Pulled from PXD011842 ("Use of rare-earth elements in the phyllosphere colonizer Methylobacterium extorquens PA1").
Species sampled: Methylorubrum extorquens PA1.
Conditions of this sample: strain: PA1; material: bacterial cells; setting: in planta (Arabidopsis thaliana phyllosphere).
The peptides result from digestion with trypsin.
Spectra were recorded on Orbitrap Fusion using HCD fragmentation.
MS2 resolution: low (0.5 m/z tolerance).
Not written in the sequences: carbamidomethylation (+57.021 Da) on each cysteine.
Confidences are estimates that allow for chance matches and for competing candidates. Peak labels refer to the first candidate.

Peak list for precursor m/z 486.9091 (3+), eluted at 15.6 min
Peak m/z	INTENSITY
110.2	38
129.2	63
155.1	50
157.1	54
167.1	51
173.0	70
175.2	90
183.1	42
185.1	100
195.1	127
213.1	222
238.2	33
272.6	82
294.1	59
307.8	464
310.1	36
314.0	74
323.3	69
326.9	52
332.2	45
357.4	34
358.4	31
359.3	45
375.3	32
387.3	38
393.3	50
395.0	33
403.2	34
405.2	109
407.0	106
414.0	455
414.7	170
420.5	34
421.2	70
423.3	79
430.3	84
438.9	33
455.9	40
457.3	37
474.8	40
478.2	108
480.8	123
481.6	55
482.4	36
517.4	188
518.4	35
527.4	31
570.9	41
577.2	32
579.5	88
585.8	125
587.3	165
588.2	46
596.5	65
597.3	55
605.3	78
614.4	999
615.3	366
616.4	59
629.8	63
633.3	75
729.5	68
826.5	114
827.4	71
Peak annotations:
110.2,imm. H
157.1,y_1-H2O+
175.2,y_1+
183.1,b_2-H2O+
307.8,y_6++
359.3,y_3+
414.0,y_8++
421.2,b_4-H2O+
430.3,y_4+
478.2,b_5-H2O+
517.4,y_5+
518.4,y_5+ isotope
579.5,y_11++
614.4,y_6+
615.3,y_6+ isotope
629.8,y_12++
633.3,b_6+
729.5,y_7+
826.5,y_8+
Possible peptides:
  EATHGHPDPSAAIR, firm
Modifications: none; Elemental formula: C61H95N21O21; Theoretical neutral mass: 1457.7011 Da; Error: +3.0 ppm; Matched intensity: 53%; Bonds covered: 9 of 13; Precursor neutral mass: 1457.705 Da